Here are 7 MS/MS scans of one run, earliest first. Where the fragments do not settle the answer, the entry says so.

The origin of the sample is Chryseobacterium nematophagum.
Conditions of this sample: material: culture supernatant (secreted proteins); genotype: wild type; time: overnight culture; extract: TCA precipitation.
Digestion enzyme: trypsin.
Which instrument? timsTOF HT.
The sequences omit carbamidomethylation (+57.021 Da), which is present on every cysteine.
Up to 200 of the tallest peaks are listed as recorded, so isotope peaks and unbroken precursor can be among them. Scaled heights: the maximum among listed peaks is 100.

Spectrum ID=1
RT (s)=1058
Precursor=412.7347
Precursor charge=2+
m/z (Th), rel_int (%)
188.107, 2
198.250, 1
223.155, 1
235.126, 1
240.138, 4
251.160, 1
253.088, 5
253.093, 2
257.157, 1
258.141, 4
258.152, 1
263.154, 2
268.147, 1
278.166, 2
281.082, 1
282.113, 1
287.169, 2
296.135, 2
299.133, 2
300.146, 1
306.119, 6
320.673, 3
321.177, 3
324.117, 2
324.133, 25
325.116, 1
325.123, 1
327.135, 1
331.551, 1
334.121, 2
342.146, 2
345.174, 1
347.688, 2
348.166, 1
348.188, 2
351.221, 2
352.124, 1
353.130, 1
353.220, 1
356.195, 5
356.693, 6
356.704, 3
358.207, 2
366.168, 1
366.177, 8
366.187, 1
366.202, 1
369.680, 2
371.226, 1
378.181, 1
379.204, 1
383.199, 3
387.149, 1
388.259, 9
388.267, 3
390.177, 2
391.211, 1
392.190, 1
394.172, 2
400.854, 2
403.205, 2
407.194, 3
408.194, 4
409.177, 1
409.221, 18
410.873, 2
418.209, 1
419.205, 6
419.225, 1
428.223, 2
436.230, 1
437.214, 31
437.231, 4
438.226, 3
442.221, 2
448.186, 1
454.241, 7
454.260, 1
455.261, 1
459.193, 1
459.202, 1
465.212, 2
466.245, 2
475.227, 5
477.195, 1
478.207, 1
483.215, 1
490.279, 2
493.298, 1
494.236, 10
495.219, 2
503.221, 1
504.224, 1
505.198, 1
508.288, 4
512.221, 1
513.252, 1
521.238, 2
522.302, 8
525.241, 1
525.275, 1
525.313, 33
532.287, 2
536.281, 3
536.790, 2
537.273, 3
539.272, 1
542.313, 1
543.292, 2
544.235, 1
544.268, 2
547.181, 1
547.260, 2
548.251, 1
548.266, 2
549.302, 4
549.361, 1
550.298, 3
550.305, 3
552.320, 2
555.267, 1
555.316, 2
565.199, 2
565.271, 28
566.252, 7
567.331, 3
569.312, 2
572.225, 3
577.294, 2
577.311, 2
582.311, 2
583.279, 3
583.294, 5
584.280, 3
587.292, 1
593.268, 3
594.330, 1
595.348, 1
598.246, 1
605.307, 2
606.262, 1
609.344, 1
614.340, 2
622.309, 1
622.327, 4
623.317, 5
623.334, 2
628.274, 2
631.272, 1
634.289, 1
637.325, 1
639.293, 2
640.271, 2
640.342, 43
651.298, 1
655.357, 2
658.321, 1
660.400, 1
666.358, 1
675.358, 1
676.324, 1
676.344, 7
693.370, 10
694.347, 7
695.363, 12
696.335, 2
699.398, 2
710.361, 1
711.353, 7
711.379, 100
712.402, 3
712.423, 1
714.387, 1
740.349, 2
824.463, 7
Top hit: IADHLQK
Est. probability: 98%
Mods: none | Mass error: -0.4 ppm
Peak labels:
y6	711.38
y5	640.34
y4	525.31
b4	437.21
internal ADH	324.13
a4	409.22
y6-H2O	693.37
internal DHLQ	494.24
y3	388.26
internal DHL	366.18
a5	522.30
precursor	824.46
y6-NH3	694.35
b4-H2O	419.21
y5-NH3	623.32
y6²⁺	356.20
y4-NH3	508.29
y2-NH3	258.14
y5-H2O	622.33
y5²⁺	320.67
b5	550.30
y5-H2O M+1	623.33
internal DH	253.09
b5-H2O	532.29
y3-NH3	371.23

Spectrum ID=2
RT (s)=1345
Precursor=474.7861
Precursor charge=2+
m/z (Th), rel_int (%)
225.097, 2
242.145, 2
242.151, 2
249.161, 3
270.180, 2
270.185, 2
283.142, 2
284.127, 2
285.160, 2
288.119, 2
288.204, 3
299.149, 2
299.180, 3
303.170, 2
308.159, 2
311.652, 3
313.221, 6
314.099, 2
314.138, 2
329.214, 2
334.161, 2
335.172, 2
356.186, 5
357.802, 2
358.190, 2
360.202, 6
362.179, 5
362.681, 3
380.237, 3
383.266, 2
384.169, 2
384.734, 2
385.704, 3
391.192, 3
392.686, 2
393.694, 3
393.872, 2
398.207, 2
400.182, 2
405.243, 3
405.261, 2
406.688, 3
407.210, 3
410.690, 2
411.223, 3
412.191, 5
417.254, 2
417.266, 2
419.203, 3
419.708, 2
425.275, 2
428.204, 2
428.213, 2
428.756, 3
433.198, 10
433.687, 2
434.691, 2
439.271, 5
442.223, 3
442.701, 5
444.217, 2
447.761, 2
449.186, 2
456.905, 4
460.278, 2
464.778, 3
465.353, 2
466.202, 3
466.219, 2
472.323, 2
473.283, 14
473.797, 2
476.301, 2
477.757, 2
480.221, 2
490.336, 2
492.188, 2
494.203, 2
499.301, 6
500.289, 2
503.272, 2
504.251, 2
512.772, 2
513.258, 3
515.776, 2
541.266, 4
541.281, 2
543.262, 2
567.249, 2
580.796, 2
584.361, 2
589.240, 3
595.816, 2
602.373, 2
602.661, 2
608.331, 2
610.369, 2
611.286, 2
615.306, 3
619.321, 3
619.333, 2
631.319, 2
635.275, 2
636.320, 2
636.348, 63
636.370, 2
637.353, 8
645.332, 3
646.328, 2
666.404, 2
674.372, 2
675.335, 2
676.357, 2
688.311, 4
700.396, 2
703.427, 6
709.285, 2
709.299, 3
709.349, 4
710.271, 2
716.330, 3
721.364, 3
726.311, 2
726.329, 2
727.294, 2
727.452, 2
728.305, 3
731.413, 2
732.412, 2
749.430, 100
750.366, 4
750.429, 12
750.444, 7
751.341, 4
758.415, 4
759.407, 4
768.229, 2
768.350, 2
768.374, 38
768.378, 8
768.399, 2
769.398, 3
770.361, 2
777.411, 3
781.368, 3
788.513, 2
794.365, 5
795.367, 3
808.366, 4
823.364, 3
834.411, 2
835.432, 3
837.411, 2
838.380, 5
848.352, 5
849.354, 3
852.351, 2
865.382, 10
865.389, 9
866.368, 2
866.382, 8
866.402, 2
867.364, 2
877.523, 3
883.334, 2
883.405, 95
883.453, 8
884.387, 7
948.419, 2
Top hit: AKLYLNAR
Est. probability: 90%
Mods: none | Mass error: +2.5 ppm
Peak labels:
y6	749.43
y5	636.35
y6 M+1	750.43
y5 M+1	637.35
b3	313.22
b6	703.43
y3	360.20
y7²⁺	439.27
y5-NH3	619.32
y7	877.52
y6-NH3	732.41

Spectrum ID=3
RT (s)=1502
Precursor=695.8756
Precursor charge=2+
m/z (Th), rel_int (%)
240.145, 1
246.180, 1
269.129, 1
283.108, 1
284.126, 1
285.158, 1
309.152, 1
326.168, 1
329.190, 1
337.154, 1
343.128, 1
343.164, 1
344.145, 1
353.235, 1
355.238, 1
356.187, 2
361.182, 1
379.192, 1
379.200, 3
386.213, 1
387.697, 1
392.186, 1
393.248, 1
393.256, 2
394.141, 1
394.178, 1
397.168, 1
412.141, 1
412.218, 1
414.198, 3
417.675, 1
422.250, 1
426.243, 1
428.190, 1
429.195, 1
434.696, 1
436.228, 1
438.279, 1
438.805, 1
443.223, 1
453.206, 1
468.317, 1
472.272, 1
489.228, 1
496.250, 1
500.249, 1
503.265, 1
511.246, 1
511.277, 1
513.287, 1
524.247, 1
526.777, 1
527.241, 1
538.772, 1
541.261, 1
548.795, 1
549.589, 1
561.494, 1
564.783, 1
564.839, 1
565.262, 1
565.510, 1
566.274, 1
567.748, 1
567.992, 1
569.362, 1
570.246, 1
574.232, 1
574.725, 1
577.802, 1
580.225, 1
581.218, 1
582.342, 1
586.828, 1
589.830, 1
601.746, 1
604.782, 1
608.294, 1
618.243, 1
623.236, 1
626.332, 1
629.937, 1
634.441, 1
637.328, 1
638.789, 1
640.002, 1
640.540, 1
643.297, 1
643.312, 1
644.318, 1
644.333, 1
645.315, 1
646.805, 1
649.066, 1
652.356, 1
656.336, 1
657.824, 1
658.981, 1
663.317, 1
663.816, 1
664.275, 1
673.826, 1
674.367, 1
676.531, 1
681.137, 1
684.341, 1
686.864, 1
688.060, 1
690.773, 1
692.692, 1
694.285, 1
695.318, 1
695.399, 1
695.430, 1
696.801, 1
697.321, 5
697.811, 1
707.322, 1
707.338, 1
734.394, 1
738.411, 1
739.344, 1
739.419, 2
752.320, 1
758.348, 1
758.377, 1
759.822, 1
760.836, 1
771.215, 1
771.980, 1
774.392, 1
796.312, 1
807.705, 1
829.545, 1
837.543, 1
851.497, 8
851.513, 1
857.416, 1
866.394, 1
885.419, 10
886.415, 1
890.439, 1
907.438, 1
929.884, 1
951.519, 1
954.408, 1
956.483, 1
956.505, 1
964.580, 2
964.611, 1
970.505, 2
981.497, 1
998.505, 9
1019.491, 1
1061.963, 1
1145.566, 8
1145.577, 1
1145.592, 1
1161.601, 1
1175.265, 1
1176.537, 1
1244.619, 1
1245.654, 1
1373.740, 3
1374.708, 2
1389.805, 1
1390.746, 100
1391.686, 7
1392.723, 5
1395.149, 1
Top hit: NVTRGDNQIFVK
Est. probability: 90%
Mods: none | Mass error: +0.1 ppm
Peak labels:
precursor	1390.75
b8	885.42
b9	998.51
b10	1145.57
y3	393.26
a9	970.51
b11	1244.62
b8-NH3²⁺	434.70
b8 M+1	886.42
b6	643.31
precursor-H2O²⁺	686.86
b6 M+1	644.32
y2	246.18
b7-H2O	739.34
b10-NH3²⁺	564.78

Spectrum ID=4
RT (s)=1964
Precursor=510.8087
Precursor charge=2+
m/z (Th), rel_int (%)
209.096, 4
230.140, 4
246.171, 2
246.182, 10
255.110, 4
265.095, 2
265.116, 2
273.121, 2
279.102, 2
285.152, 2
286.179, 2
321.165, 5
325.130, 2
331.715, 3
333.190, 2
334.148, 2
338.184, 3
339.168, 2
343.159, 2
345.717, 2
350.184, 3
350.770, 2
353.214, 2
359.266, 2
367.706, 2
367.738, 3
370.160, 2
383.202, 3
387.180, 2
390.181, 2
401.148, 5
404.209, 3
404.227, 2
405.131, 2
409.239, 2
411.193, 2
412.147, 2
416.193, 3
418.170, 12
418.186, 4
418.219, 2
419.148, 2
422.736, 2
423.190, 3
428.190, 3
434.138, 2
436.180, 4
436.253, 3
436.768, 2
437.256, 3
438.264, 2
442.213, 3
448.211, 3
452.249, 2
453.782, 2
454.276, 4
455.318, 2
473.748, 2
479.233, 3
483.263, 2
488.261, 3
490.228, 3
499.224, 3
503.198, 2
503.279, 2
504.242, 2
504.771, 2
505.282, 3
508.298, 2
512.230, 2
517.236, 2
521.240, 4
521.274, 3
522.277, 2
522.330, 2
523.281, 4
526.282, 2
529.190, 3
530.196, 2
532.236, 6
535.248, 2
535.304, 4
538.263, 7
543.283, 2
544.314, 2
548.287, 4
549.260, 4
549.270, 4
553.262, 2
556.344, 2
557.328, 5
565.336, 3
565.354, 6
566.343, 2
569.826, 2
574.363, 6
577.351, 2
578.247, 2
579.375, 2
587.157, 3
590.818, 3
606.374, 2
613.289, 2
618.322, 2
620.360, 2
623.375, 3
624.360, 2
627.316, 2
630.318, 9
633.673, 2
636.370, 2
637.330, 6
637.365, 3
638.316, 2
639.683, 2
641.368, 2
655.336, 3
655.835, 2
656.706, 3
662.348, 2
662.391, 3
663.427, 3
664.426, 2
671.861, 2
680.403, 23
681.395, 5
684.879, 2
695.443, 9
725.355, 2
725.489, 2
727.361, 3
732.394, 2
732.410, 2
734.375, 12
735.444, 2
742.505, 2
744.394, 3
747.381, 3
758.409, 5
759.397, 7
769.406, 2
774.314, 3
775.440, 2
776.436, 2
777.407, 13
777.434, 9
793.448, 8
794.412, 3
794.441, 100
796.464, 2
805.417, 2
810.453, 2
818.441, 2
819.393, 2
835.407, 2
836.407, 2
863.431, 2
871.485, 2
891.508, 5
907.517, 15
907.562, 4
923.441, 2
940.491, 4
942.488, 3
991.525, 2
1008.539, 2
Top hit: LINGTYIVK
Est. probability: 99%
Mods: none | Mass error: +1.3 ppm | From protein: T9SS C-terminal target domain-containing protein (D1632_13320, A0A3M7L755)
Peak labels:
y7	794.44
y6	680.40
y8	907.52
y7-NH3	777.41
y2	246.18
b7-NH3	758.41
internal NGT-H2O	255.11
internal NGTY	436.18
y5	623.38
y6-H2O	662.39
y7-H2O	776.44
y4	522.33
b7	775.44
y3	359.27
b6	662.35
internal NGT	273.12

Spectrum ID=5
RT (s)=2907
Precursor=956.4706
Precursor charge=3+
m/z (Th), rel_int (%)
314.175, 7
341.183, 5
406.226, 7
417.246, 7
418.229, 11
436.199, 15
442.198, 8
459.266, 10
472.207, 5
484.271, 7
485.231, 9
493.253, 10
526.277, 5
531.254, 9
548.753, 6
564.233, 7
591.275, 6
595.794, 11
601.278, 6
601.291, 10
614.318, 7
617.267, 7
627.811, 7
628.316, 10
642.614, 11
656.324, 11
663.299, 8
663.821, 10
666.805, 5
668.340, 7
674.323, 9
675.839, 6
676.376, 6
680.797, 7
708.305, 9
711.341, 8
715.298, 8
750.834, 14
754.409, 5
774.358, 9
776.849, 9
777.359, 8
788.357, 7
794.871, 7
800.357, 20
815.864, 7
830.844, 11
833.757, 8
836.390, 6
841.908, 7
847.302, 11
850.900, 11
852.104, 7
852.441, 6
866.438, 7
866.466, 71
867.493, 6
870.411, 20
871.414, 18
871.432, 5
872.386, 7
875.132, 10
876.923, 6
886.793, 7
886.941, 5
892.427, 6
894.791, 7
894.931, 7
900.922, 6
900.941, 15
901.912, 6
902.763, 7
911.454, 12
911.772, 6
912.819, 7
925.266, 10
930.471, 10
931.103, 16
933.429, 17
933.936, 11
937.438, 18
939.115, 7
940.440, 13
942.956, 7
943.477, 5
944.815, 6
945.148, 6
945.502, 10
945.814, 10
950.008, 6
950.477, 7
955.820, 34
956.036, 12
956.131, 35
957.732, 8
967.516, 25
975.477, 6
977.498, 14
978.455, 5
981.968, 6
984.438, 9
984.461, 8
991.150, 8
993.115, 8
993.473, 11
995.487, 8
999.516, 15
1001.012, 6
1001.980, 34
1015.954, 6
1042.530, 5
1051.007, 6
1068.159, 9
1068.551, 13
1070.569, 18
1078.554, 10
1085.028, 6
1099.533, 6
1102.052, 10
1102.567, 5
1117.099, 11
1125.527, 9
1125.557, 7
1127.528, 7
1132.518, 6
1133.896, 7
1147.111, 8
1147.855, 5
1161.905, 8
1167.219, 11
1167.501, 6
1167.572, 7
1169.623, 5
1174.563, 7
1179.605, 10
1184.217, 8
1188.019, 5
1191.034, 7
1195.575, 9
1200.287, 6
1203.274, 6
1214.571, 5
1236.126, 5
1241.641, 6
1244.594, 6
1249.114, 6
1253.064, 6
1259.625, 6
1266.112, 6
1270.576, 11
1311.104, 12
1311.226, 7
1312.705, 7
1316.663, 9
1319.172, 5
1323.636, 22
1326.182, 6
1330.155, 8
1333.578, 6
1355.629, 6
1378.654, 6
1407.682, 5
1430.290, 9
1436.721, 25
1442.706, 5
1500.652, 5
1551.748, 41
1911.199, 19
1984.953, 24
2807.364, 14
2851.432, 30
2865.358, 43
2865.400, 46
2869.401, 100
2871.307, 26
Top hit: RDGDGVAQAPINELDFTTTPIYSTGTK
Est. probability: 90%
Mods: none | Mass error: -3.0 ppm | From protein: DUF6089 domain-containing protein (D1632_00630, A0A3M7LG67)
Peak labels:
y8	866.47
b15	1551.75
b14	1436.72
y9	967.52
b19-NH3	1984.95
b13	1323.64
b9	870.41
b9 M+1	871.41
y18²⁺	999.52
y10	1068.55
y6	656.32
y5	493.25
y12	1316.66
y4	406.23
precursor-H2O³⁺	950.48
y21-H2O²⁺	1125.56
internal NELD	472.21
y10-NH3²⁺	526.28
y11	1169.62

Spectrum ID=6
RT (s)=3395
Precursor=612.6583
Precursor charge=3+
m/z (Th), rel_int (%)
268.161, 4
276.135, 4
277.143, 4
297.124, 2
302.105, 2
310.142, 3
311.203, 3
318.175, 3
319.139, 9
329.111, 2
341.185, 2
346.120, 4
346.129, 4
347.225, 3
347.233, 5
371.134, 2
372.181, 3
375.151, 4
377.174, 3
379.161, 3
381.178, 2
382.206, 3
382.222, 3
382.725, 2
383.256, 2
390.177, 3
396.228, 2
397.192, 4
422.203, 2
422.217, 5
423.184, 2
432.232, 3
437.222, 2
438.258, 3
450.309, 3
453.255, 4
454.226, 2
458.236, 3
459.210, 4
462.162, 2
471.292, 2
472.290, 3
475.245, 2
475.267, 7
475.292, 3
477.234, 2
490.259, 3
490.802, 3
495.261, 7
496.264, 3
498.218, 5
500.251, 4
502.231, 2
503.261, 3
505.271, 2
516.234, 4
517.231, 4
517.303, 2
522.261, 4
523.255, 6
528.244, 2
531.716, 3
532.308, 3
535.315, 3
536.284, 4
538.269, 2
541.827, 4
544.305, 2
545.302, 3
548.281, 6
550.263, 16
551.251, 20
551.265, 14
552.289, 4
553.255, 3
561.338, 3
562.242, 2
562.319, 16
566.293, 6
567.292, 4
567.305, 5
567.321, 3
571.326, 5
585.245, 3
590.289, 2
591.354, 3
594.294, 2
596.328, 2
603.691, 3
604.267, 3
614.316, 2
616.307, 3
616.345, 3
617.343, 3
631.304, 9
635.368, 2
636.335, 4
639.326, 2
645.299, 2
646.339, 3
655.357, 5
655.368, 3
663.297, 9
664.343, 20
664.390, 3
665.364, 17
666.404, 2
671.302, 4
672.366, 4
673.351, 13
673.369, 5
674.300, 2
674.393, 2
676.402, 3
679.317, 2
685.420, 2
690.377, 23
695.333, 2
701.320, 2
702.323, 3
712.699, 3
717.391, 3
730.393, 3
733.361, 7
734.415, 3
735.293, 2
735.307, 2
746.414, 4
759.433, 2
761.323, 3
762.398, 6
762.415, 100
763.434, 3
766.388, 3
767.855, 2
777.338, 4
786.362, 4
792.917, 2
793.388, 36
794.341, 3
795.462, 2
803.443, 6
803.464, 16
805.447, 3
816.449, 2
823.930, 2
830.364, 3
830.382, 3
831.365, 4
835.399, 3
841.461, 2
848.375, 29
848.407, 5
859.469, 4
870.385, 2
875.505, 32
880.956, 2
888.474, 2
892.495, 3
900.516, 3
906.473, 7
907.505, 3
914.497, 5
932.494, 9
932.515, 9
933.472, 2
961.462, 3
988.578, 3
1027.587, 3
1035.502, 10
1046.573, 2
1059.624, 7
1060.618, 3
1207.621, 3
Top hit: DTEIGFNAILPVAANYK
Est. probability: 99%
Mods: none | Mass error: +3.6 ppm | From protein: Uncharacterized protein (D1632_11755, A0A3M7L6F0)
Peak labels:
y7	762.42
y8	875.51
b8	848.38
y6	665.36
b6	663.30
internal GFN	319.14
y4	495.26
y10	1059.62
y5	566.29
b5-H2O	498.22
y5 M+1	567.29
b4	459.21
b8-NH3	831.37
b5	516.23
b7	777.34
b3	346.12
b8-H2O	830.36
internal PVAANY	616.31
y8²⁺	438.26
b9	961.46
internal GFNA	390.18
y4 M+1	496.26
y9	988.58
y10 M+1	1060.62
b6-H2O	645.30
a9	933.47

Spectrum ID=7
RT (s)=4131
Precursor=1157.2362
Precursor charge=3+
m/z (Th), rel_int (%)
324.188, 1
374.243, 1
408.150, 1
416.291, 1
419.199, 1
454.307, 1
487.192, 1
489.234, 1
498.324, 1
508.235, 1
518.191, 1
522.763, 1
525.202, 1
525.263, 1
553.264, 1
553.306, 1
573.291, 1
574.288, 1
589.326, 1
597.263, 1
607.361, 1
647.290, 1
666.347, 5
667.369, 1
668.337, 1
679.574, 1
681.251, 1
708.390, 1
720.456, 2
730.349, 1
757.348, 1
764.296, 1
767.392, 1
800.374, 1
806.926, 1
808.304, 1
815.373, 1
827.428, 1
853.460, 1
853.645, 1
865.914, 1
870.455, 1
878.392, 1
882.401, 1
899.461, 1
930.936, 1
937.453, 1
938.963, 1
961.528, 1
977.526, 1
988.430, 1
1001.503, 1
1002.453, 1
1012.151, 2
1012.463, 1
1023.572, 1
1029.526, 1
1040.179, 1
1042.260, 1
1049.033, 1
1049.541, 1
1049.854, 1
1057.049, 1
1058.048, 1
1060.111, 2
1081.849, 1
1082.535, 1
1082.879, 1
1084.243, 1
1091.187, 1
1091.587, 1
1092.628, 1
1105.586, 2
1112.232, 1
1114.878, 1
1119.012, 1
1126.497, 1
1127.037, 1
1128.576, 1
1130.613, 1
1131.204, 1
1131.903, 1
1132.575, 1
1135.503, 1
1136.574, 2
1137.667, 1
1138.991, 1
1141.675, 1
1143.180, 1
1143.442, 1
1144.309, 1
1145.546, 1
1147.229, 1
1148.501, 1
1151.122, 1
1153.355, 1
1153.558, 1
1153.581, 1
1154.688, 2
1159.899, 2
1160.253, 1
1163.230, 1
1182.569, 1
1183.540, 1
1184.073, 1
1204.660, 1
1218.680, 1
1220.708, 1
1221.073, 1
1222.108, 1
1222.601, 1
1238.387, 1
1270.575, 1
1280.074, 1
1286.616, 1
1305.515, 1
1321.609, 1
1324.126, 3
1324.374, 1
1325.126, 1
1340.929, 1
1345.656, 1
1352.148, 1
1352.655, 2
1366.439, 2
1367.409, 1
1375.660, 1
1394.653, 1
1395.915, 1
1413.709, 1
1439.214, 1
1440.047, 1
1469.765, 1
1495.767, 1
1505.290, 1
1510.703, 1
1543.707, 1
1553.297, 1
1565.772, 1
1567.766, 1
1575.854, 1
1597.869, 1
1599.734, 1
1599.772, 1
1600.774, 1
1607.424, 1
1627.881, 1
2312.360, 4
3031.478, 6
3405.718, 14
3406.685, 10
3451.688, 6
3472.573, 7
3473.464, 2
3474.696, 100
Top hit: [-17.0265]-QVLDNLTMEKSDLEMQYETLQEELM[+15.9949]ALKK
Est. probability: 55%
Peak labels:
y25	3031.48
b6	666.35
y9	1105.59
y22²⁺ M+1	1352.66
b14	1599.73
y22²⁺	1352.15
b17-H2O²⁺	1002.45
b14²⁺	800.37
y9²⁺	553.31
b15²⁺	865.91
y17²⁺	1057.05
a5	525.26
y8	977.53
y5-NH3	589.33
b7	767.39
b5	553.26
y14²⁺	870.46
b19²⁺	1126.50
y20²⁺ M+1	1222.60
b3	324.19
y20²⁺	1222.11
y10	1218.68
y21²⁺	1286.62